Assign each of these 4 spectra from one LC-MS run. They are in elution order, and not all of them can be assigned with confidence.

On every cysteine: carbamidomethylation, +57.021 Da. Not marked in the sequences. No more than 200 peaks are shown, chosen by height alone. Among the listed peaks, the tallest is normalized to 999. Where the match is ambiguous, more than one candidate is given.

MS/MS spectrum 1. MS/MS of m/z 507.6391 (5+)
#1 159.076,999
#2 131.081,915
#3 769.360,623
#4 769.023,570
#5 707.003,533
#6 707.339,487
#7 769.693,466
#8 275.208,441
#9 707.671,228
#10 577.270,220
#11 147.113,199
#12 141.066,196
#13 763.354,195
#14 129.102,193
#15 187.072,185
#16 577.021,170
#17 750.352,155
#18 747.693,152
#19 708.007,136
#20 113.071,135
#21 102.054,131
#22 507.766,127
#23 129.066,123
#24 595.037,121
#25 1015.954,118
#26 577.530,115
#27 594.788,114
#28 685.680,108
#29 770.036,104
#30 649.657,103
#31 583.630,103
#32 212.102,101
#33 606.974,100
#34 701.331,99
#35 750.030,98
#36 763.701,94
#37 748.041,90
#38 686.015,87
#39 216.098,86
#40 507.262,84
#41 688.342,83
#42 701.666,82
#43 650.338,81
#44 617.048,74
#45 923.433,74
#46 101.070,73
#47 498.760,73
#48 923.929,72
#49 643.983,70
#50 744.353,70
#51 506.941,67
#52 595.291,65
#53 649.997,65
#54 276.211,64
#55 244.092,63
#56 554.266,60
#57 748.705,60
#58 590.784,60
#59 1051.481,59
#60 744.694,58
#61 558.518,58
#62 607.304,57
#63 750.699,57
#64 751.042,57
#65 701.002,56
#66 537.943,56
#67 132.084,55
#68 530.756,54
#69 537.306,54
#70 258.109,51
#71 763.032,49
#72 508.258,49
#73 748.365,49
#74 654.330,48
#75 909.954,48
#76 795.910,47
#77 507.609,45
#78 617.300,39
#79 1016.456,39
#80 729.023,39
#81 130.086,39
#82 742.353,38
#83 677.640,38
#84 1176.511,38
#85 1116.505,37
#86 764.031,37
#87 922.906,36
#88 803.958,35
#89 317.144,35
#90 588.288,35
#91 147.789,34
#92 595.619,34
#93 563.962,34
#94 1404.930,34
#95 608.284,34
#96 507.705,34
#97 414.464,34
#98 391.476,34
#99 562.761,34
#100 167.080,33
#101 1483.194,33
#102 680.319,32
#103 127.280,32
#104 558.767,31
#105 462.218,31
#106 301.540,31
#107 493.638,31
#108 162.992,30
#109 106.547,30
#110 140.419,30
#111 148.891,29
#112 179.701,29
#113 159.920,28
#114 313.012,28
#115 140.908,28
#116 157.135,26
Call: ASAGEGDQAHREQGKEQAM[+15.9949]FDKK [fairly confident]
Precursor neutral mass: 2533.159 Da
Interpreted peaks: 159.076 b(2), 131.081 a(2), 769.360 y(20)^3 iso1, 769.023 y(20)^3, 707.003 y(18)^3, 707.339 y(18)^3 iso1, 769.693 y(20)^3 iso2, 275.208 y(2), 707.671 y(18)^3 iso2, 147.113 y(1), 141.066 b(2)-H2O, 129.102 y(1)-H2O, 187.072 GE internal, 708.007 y(18)^3 iso3, 102.054 E immonium, 129.066 AG internal, 649.657 y(16)^3, 212.102 b(3)-H2O, 606.974 y(15)^3, 750.030 y(19)^3, 216.098 SAG internal, 101.070 Q immonium, 649.997 y(16)^3 iso1, 276.211 y(2) iso1, 244.092 DQ internal, 590.784 y(10)-NH3^2, 1051.481 y(18)-NH3^2, 607.304 y(15)^3 iso1, 132.084 a(2) iso1, 537.306 y(4), 258.109 EQ internal, 654.330 y(11)-H2O^2, 909.954 y(15)^2, 130.086 y(1)-NH3

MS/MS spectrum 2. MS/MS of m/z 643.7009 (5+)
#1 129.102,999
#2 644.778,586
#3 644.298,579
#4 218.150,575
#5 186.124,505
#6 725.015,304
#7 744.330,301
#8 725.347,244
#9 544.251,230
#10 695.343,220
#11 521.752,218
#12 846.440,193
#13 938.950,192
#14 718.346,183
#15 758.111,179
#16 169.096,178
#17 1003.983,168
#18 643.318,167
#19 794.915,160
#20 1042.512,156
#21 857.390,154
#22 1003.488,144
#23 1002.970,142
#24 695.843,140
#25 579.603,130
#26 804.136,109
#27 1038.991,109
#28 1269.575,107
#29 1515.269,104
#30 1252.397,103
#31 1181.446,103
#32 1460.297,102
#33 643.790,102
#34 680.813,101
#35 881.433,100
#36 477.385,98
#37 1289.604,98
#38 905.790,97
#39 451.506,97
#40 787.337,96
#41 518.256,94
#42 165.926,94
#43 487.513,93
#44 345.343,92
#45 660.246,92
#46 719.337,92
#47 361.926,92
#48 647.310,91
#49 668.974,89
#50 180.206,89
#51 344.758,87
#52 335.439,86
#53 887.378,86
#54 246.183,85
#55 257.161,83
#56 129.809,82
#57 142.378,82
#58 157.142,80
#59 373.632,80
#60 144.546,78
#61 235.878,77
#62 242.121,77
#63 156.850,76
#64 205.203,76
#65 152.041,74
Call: GKADAGKEGNNPAEN[+0.9840]GDAKTDQAQKAEGAGDAK [leaning]; GKADAGKEGNNPAENGDAKTDQ[+0.9840]AQKAEGAGDAK [doubtful]; GKADAGKEGNNPAENGDAKTDQAQ[+0.9840]KAEGAGDAK [doubtful]
The peaks do not settle the modification site.
Precursor neutral mass: 3213.468 Da
Interpreted peaks under the best match: 129.102 y(1)-H2O, 218.150 y(2), 186.124 b(2), 725.015 y(22)^3, 725.347 y(22)^3 iso1, 695.343 y(14)^2, 521.752 b(11)^2, 846.440 y(9), 718.346 y(8), 169.096 b(2)-NH3, 794.915 y(16)^2, 1042.512 b(11), 1002.970 y(20)^2, 695.843 y(14)^2 iso1, 518.256 y(6), 719.337 b(15)-NH3^2, 647.310 y(7), 668.974 y(20)^3, 257.161 b(3)

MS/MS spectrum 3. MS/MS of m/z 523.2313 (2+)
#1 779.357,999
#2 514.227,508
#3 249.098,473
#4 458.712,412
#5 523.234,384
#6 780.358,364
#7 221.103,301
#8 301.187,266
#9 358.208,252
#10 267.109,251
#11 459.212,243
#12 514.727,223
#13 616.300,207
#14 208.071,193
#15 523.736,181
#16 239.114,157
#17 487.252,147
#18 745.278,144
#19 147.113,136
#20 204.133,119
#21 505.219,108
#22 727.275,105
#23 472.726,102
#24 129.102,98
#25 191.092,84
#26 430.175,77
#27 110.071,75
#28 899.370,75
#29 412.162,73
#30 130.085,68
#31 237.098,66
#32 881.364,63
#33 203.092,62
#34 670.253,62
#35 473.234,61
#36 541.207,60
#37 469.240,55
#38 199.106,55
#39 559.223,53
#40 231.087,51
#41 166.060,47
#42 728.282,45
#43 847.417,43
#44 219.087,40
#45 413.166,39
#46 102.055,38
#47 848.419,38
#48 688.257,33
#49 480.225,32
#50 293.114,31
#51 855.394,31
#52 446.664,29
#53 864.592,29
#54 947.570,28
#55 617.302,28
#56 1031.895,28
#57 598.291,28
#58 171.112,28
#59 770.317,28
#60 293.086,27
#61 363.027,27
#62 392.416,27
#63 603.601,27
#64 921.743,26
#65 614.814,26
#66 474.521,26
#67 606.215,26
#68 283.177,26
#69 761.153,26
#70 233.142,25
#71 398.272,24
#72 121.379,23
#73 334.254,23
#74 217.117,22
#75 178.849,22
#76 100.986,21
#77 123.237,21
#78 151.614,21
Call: [+42.0106]-SHYEEGPGK [confident]
Precursor neutral mass: 1044.448 Da
Interpreted peaks: 779.357 y(7), 514.227 p-H2O^2, 249.098 b(2)-H2O, 458.712 y(8)^2, 523.234 p^2, 780.358 y(7) iso1, 301.187 y(3), 358.208 y(4), 267.109 b(2), 459.212 y(8)^2 iso1, 514.727 p-H2O^2 iso1, 616.300 y(6), 523.736 p^2 iso1, 239.114 a(2), 487.252 y(5), 745.278 b(6), 147.113 y(1), 204.133 y(2), 727.275 b(6)-H2O, 129.102 y(1)-H2O, 430.175 b(3), 110.071 H immonium, 412.162 b(3)-H2O, 130.085 y(1)-NH3, 670.253 b(5)-H2O, 541.207 b(4)-H2O, 469.240 y(5)-H2O, 728.282 b(6)-H2O iso1, 413.166 EEGP internal, 102.055 a(1), 688.257 b(5), 293.114 YE internal, 617.302 y(6) iso1, 283.177 y(3)-H2O

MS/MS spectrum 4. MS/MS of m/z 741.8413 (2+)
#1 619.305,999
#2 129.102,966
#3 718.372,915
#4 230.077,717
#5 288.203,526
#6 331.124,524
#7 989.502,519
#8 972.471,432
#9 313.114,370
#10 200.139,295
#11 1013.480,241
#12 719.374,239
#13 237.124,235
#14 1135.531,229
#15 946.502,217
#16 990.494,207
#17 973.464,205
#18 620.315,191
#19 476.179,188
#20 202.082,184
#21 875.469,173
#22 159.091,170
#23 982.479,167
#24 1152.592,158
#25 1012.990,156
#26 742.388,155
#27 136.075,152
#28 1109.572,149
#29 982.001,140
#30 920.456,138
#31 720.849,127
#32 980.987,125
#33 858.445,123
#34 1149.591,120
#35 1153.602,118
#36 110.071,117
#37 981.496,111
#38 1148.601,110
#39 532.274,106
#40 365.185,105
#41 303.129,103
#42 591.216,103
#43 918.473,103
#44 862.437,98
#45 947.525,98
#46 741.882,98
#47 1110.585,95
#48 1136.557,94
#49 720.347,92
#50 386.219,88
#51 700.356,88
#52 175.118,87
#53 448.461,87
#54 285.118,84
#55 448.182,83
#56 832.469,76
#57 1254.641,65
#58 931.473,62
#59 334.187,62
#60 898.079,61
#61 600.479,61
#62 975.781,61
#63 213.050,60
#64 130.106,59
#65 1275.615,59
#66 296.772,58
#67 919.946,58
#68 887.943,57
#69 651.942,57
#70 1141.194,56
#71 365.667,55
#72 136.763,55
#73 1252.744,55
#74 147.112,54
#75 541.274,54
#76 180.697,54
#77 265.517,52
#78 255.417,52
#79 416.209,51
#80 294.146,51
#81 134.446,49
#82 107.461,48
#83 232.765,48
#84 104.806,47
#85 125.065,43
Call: DNTYNR[+0.9840]VSEDLR [confident]
Precursor neutral mass: 1481.668 Da
Interpreted peaks: 619.305 y(5), 718.372 y(6), 230.077 b(2), 288.203 y(2), 331.124 b(3), 989.502 y(8), 972.471 y(8)-NH3, 313.114 b(3)-H2O, 719.374 y(6) iso1, 1135.531 y(9)-NH3, 476.179 b(4)-H2O, 202.082 a(2), 136.075 Y immonium, 532.274 y(4), 303.129 a(3), 700.356 y(6)-H2O, 175.118 y(1), 213.050 b(2)-NH3

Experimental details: The sample under study is from Homo sapiens. Protease for the digest: trypsin. Fragmented using HCD.